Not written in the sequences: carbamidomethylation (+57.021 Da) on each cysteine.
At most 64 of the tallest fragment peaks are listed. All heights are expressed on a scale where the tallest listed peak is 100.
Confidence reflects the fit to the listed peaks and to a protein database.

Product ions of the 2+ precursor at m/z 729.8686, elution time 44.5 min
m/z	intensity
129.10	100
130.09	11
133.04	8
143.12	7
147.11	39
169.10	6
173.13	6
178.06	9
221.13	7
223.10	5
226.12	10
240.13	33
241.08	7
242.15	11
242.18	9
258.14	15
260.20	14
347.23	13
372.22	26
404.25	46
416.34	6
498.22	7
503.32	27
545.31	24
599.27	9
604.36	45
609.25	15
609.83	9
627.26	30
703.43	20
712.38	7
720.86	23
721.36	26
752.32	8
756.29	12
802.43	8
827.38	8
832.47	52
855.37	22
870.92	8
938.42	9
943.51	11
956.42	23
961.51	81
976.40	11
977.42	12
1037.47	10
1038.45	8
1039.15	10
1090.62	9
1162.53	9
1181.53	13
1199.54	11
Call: [Gln->pyro-Glu]-QEEKEEVTVGSLK, very strong, 99%
Mods: cyclisation to pyroglutamate on the N-terminus; Theoretical neutral mass: 1457.7250 Da; Share of listed intensity explained: 80%; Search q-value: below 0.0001; From protein: Stimulator of interferon genes protein (STING1, Q86WV6)
Assigned peaks: y1-H2O+ (129.10), y1-NH3+ (130.09), y1+ (147.11), int. EK-H2O (240.13), b2+ (241.08), y2-H2O+ (242.18), int. EK (258.14), y2+ (260.20), y3+ (347.23), y4+ (404.25), b4+ (498.22), y5+ (503.32), y10++ (545.31), a5+ (599.27), y6+ (604.36), b5-H2O+ (609.25), y11++ (609.83), b5+ (627.26), y7+ (703.43), precursor-H2O++ (720.86), precursor-NH3++ (721.36), a7+ (827.38), y8+ (832.47), b7+ (855.37), b8-H2O+ (938.42), y9-H2O+ (943.51), b8+ (956.42), y9+ (961.51), b9-H2O+ (1037.47), b9-NH3+ (1038.45), b11-H2O+ (1181.53), b11+ (1199.54)

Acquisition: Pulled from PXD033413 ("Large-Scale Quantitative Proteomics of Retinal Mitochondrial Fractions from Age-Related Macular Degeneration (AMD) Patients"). Origin (species): Homo sapiens. Experimental condition: material: retinal pigment epithelium, organelle-enriched fraction; clinical group: no AMD (Minnesota Grading System stage 1). The peptides result from digestion with trypsin. These spectra were measured on Orbitrap Fusion Lumos.